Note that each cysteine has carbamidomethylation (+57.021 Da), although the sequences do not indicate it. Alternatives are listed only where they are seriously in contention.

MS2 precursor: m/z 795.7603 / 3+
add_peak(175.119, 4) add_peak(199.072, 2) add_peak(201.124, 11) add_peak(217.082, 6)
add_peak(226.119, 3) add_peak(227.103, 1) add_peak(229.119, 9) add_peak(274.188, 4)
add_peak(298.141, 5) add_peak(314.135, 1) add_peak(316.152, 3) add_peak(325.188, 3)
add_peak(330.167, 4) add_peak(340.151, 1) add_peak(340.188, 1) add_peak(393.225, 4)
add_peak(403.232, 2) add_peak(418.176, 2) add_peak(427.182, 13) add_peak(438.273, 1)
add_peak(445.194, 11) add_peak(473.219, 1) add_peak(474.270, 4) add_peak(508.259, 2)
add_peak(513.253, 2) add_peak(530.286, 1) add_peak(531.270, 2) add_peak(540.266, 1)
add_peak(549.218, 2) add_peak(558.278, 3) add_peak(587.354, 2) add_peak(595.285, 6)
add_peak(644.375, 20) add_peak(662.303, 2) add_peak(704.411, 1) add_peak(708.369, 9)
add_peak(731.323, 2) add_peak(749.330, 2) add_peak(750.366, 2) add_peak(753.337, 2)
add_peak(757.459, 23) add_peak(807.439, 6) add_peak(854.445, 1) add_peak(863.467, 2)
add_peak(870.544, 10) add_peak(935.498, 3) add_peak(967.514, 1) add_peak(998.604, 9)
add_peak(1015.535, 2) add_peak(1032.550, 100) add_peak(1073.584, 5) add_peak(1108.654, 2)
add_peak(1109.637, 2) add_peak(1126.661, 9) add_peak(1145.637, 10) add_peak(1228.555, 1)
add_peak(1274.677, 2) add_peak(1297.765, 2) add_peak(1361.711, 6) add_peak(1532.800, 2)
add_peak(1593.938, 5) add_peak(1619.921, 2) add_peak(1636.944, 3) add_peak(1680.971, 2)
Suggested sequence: AAMSGMLSPELK[+43.0058]QQIIGLAEVR
Estimated confidence: 0.90
Chemical formula: C102H177N29O32S2 | Monoisotopic mass: 2384.2556 Da | Bonds covered: 15 of 21 | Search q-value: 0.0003
Peak labels: 175.119 y1, 274.188 y2, 403.232 y3, 474.270 y4, 587.354 y5, 644.375 y6, 757.459 y7, 870.544 y8, 998.604 y9, 1126.661 y10, 1297.765 y11, 1636.944 y14, 418.176 b5, 549.218 b6, 662.303 b7, 749.330 b8, 1108.654 y10-H2O, 1109.637 y10-NH3, 1619.921 y14-NH3, 731.323 b8-H2O, 314.135 internal SPE, 340.188 internal PEL

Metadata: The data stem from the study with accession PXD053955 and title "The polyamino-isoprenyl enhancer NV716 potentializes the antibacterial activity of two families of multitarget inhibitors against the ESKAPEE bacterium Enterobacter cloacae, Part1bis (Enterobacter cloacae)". The sample derives from Enterobacter cloacae. Sample details: strain: ATCC 23355; material: cell lysate; extract: streptavidin enrichment of click-labelled proteins. The sample was digested using trypsin. MS/MS acquired on Q Exactive Plus. Fragment peaks have been charge-reduced to 1+ wherever their charge could be determined.